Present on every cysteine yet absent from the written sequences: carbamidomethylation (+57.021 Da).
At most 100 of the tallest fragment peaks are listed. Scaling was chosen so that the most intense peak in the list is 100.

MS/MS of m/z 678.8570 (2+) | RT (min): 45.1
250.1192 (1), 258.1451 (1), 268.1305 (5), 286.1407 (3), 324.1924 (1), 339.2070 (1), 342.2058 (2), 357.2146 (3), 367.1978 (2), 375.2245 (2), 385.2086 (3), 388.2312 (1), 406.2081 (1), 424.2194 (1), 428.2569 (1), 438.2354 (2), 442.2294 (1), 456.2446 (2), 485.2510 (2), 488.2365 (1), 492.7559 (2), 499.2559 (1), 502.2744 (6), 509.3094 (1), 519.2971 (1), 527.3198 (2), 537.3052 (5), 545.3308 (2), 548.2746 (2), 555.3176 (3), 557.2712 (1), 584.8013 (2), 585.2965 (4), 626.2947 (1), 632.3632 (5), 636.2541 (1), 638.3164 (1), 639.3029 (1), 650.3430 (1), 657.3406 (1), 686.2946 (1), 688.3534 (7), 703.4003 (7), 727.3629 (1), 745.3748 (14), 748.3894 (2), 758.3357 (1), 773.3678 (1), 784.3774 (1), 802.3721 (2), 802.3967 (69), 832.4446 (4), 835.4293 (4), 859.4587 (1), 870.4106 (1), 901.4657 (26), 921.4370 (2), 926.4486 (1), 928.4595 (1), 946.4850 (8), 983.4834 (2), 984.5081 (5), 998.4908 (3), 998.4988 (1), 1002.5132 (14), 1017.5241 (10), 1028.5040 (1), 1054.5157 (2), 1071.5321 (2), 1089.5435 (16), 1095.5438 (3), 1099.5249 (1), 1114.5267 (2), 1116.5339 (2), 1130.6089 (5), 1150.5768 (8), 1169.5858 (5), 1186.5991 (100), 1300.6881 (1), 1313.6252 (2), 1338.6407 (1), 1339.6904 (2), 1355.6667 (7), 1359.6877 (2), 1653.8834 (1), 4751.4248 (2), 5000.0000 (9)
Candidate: GLPSTVGGWNAAAR
ID confidence: high
PTMs: none
Formula: C59H93N19O18
Theoretical neutral mass: 1355.6946 Da
Explained intensity: 66%
Neutral mass: 1355.699 Da
Order taken from the database: A11-R14
Annotated peaks:
* 258.1451 = internal TVG
* 268.1305 = internal PST-18
* 286.1407 = internal PST
* 385.2086 = internal PSTV
* 388.2312 = y4
* 438.2354 = b5-18
* 442.2294 = internal PSTVG
* 456.2446 = b5
* 485.2510 = y5-17
* 492.7559 = y10-18^2+
* 502.2744 = y5
* 527.3198 = a6
* 537.3052 = b6-18
* 555.3176 = b6
* 584.8013 = y12-18^2+
* 650.3430 = y13^2+
* 688.3534 = y6
* 745.3748 = y7
* 802.3967 = y8
* 901.4657 = y9
* 984.5081 = y10-18
* 1002.5132 = y10
* 1071.5321 = y11-18
* 1089.5435 = y11
* 1186.5991 = y12

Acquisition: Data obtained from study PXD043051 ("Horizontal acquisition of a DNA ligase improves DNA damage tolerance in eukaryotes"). Organism(s): Adineta vaga. Conditions of this sample: material: whole animal soluble protein extract. The sample was digested using trypsin. Source instrument: timsTOF Pro.